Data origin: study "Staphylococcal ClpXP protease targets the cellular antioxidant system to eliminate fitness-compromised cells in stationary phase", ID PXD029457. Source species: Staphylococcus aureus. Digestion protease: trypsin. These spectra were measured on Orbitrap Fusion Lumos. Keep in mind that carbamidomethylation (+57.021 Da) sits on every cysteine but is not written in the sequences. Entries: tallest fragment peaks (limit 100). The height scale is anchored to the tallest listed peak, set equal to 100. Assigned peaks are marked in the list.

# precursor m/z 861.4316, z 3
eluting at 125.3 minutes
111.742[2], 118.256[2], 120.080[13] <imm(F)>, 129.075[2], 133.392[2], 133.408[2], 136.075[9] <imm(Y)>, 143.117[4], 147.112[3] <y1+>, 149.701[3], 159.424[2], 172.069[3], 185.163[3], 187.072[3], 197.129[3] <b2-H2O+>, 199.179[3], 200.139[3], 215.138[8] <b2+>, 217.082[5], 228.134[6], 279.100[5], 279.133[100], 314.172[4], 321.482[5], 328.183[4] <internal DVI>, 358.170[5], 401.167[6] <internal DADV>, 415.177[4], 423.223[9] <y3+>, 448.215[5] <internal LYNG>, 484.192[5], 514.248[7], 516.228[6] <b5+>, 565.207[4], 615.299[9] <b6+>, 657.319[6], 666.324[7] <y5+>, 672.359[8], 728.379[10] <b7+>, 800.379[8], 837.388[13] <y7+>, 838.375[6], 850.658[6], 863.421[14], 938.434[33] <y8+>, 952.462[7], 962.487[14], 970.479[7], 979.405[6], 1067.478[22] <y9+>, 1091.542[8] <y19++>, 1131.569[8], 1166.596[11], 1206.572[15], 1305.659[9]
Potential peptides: {"LTDADVILYNGLNLETGNGWFEK": "99%"}